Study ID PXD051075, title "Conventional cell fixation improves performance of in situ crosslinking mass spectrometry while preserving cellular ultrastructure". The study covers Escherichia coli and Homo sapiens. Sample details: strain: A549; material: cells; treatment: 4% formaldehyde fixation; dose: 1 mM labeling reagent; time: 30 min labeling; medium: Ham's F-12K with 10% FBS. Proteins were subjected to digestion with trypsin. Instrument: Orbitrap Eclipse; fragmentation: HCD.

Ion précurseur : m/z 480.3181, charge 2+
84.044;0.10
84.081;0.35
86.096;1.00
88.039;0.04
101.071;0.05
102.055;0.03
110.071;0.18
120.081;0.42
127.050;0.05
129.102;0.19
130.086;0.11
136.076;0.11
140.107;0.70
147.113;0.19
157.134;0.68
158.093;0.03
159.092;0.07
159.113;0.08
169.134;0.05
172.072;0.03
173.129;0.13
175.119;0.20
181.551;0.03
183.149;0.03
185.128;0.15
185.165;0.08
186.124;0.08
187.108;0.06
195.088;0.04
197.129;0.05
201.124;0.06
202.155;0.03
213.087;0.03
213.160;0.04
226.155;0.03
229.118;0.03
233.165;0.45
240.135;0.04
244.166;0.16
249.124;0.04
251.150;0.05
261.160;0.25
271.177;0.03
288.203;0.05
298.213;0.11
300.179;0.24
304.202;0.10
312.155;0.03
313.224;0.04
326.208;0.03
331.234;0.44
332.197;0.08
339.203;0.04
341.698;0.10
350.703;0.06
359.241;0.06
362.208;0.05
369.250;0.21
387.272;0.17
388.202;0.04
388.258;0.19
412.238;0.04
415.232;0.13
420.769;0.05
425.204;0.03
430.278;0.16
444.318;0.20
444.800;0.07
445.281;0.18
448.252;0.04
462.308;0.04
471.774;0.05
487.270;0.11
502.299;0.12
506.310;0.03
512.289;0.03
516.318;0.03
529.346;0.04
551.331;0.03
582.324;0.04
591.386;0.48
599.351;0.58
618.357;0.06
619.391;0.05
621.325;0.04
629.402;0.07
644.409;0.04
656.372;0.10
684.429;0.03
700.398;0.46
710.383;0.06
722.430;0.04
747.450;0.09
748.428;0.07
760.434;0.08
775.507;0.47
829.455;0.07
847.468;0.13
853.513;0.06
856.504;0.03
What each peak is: y1 at 147.113, y2 at 331.234, y3 at 444.318, y4 at 591.386, y5 at 775.507, y5^2+ at 388.258, y6^2+ at 444.800, b2 at 185.128, b3 at 369.250, b4 at 516.318, b5 at 629.402, y1-18 at 129.102, y1-17 at 130.086, y2-18 at 313.224, a2 at 157.134, LK[Propionyl]F internal at 445.281, imm. K-17 at 84.081, imm. L/I at 86.096, imm. F at 120.081
Match: ALK[Propionyl]FIK[Propionyl]K (90%)
Formula: C48H82N10O10 | Theoretical neutral mass: 958.6215 Da | Explained intensity: 42% | Bond coverage: 6 of 6 | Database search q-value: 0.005 | Protein: Large ribosomal subunit protein eL36 (RPL36, Q9Y3U8) | Residues: 69-75 | Measured neutral mass: 958.622 Da | Stretches of unproven order: none